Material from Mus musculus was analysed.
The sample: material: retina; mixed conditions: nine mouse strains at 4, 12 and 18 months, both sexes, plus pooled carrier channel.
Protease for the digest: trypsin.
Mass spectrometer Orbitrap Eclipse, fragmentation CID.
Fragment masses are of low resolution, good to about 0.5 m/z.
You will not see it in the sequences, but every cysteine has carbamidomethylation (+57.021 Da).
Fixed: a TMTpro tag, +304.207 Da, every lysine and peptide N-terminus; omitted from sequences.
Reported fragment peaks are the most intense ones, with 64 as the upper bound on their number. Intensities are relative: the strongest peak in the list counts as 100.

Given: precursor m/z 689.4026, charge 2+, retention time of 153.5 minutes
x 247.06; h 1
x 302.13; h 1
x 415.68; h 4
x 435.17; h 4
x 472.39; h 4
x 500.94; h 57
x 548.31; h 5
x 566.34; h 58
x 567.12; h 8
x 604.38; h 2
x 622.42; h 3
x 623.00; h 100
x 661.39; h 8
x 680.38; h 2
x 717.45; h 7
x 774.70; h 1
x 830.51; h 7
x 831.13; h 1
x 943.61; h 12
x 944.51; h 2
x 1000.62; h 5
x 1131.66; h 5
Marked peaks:
ion	m/z
y2 +LD	247.06
y4 +GM	435.17
y5 +L	548.31
y6 +L	661.39
b3 +DLA	604.38
b4 +I	717.45
b5 +L	830.51
b6 +L	943.61
b7 +G	1000.62
b8 +M	1131.66
b6 iso1	944.51
Sequence: DLAILLGMLD - very strong, 99%
PTMs: only the fixed ones
Mass error: -0.2 ppm
Share of listed intensity explained: 19%
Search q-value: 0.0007
Protein: Peroxiredoxin-6 (Prdx6, O08709)
Taxon: Mus musculus
Precursor neutral mass: 1376.791 Da
Peptide ends: one end was not made by the enzyme
Residues the ladder does not order: D1-A3, L9-D10